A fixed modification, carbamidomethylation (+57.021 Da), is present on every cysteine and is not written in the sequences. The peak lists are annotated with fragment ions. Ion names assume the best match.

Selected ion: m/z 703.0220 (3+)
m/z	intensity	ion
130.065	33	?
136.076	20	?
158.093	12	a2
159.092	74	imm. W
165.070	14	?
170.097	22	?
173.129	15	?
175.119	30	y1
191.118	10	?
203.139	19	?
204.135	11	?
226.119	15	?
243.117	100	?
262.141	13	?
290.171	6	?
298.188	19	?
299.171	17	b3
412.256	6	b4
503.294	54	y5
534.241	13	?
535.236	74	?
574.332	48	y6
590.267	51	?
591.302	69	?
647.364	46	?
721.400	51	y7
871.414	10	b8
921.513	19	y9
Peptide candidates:
* QGLLSQDEWESLFAGASLR - 0.90
Theoretical neutral mass: 2106.0382 Da; Mass error: +2.8 ppm; From protein: Fatty acid synthase (FASN, F7DDN1); Neutral mass: 2106.044 Da; Residues the ladder does not order: Q1-L3, S5-E8, W9-E10, S11-L12, G15-L18

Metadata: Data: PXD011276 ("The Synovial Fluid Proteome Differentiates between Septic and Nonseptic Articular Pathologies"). The biological source of the sample is Equus caballus. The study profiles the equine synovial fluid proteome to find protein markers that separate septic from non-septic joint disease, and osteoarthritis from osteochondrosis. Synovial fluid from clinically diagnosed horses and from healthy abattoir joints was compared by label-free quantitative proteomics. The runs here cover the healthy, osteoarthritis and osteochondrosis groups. Sample details: material: synovial fluid; health: healthy; collection: post mortem, abattoir; extract: ProteoMiner low-abundance protein enrichment, on-bead tryptic digest. Digestion enzyme: trypsin. Measurements were performed with Q Exactive as the instrument.